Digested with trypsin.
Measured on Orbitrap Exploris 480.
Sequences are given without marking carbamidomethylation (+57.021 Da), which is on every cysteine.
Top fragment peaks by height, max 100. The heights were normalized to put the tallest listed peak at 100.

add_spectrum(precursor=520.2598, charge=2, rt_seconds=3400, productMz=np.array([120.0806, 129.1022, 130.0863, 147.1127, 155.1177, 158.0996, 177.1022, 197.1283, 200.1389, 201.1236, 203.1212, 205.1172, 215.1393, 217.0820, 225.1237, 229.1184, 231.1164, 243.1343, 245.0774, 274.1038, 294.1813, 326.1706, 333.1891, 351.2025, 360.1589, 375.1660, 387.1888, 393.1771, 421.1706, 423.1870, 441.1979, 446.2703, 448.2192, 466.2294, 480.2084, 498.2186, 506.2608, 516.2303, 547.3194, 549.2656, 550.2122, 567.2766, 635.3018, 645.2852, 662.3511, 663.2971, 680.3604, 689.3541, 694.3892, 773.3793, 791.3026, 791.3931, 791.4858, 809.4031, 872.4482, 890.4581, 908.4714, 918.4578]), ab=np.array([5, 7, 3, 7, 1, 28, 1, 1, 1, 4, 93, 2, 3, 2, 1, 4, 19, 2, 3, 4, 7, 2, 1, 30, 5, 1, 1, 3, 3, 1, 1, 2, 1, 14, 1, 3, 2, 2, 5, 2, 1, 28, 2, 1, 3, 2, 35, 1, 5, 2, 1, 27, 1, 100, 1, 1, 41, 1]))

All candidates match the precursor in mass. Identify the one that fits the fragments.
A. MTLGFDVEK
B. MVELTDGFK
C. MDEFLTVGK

MVELTDGFK, choice B. Per candidate, the matched b and y ions number 2 for A, 10 for B and 2 for C.

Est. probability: 99%
Labelled peaks: 120.0806 = immonium F | 129.1022 = y1-18 | 130.0863 = y1-17 | 147.1127 = y1 | 197.1283 = internal-LT-18 | 201.1236 = internal-VE-28 | 203.1212 = a2 | 215.1393 = internal-LT | 217.0820 = internal-TD | 225.1237 = internal-EL-18 | 229.1184 = internal-VE | 231.1164 = b2 | 243.1343 = internal-EL | 274.1038 = internal-TDG | 294.1813 = y2 | 333.1891 = y3-18 | 351.2025 = y3 | 360.1589 = b3 | 387.1888 = internal-LTDG | 421.1706 = internal-TDGF | 448.2192 = y4-18 | 466.2294 = y4 | 549.2656 = y5-18 | 567.2766 = y5 | 662.3511 = y6-18 | 680.3604 = y6 | 791.3931 = y7-18 | 809.4031 = y7 | 890.4581 = y8-18 | 908.4714 = y8